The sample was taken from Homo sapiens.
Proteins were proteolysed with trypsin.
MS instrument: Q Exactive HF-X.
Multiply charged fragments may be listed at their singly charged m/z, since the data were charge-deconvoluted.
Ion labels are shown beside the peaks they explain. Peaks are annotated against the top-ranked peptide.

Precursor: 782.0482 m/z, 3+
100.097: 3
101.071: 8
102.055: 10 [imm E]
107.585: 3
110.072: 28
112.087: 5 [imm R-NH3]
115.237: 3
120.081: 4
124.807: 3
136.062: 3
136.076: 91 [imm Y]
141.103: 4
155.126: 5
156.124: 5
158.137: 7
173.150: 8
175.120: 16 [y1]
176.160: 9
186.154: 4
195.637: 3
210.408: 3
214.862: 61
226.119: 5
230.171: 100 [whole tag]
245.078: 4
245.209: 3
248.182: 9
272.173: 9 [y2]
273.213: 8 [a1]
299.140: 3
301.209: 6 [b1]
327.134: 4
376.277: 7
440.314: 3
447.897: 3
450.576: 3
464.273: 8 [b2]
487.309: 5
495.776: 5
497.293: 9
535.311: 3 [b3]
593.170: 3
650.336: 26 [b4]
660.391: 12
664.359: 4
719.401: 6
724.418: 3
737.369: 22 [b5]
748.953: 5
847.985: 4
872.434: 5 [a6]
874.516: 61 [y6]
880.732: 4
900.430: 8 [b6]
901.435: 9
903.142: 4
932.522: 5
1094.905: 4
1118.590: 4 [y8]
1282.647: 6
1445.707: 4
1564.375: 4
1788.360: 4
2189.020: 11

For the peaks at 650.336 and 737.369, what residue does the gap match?
That is a gap of 87.033, so it matches serine (S) (residue mass 87.032).

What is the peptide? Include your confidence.
[TMT6plex]-AYADSYYYEDGGMK[TMT6plex]PR, almost certain, 99%